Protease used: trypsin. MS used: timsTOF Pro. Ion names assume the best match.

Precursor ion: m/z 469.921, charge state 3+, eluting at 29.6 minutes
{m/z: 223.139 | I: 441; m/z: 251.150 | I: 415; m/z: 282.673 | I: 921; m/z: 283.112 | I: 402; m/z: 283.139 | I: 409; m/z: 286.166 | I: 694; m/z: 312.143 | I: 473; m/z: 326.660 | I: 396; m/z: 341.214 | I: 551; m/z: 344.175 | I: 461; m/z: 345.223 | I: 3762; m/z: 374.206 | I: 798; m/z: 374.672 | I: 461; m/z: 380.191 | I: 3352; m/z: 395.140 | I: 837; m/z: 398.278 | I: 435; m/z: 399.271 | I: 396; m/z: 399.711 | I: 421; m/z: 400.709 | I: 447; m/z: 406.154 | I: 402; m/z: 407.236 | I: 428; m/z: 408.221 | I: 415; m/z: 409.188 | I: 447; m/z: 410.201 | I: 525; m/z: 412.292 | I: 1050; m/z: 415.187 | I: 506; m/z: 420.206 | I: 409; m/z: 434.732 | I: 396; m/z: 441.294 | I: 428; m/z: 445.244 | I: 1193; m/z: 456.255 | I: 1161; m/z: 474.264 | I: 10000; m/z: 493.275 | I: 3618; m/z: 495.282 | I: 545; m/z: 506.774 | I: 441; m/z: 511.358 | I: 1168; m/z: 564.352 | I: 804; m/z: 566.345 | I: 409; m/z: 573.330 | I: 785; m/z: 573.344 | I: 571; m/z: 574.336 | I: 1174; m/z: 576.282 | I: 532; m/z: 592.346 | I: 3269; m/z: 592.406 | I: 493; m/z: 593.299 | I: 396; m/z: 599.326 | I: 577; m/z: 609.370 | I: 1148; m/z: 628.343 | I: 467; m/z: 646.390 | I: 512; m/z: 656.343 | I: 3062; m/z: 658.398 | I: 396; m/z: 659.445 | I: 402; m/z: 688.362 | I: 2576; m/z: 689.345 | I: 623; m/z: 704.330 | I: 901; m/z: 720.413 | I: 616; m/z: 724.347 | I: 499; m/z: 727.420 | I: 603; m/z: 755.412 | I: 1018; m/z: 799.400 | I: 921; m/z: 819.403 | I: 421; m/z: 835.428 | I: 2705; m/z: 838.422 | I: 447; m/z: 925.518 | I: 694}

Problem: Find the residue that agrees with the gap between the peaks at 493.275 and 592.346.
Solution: Here the gap is 99.071, a match for valine (V) with its residue mass of 99.068.

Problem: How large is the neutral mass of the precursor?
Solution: The calculation (m/z − 1.00728) × 3 returns 1406.741 Da.

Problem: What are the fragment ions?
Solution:
y3 +GLR: 345.223
y4 +E: 474.264
y5 +V: 573.330
y6 +D: 688.362
b3 +IEH: 380.191
b4 +L: 493.275
b5 +V: 592.346
b6 +Q: 720.413
b7 +D: 835.428
y4-H2O: 456.255
y7-NH3: 799.400
y7-H2O(2+): 399.711
b5-H2O: 574.336
a5: 564.352
int HL: 251.150
int LVQ: 341.214

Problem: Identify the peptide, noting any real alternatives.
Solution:
- IEHLVQDVEGLR (prob. 99%)

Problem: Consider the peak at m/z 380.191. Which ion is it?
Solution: The peak at m/z 380.191 belongs to b3, i.e. the first 3 residues (IEH), charge 1+.

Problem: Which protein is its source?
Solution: Intermediate filament-like cell shape determinant creS (creS, A0A0H3CD98), residues 171 to 182.

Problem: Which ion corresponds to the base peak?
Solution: m/z: 474.264 | Ion: y4 | Description: the last 4 residues (EGLR), charge 1+

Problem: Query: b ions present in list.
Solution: b3, b4, b5, b6 and b7.